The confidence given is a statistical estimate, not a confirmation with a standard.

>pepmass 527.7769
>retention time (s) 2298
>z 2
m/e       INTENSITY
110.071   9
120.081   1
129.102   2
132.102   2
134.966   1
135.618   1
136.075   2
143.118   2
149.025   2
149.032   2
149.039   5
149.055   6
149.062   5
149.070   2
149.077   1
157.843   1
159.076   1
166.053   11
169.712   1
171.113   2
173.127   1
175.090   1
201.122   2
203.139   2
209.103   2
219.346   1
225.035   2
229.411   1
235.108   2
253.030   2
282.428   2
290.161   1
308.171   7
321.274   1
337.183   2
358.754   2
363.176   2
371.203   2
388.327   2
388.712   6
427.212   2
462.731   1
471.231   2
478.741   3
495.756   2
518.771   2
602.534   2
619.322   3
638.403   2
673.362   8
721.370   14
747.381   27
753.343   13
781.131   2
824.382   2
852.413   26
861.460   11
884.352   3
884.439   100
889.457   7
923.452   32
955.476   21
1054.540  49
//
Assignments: immonium H (110.071) | y1 (132.102) | a2 (143.118) | b2 (171.113) | y2 (203.139) | int AH (209.103) | b3-H2O (290.161) | b3 (308.171) | prec-H2O(2+) (518.771) | y5 (619.322) | b6 (721.370) | y6 (747.381) | b7 (852.413) | y7 (884.439) | b8 (923.452) | y8 (955.476) | prec (1054.540)
Rank 1: VAHQREMAL
Assignment confidence: 99%
Other possibilities: none close
PTMs: none; Precursor error: +0.3 ppm; Share of listed intensity explained: 69%; From protein: Serine/threonine-protein kinase ATR (ATR, Q13535); Observed mass: 1053.539 Da; Stretches of unproven order: R5-E6

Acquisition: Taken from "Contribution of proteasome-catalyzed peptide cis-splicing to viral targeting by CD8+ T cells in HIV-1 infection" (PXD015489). This one is from Homo sapiens. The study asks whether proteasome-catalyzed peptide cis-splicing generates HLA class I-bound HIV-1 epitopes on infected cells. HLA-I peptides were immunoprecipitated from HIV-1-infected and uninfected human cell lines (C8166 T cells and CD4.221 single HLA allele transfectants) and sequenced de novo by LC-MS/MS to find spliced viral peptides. Take into account that no protease digestion was applied to these peptides. The instrument in this experiment was Orbitrap Fusion Lumos.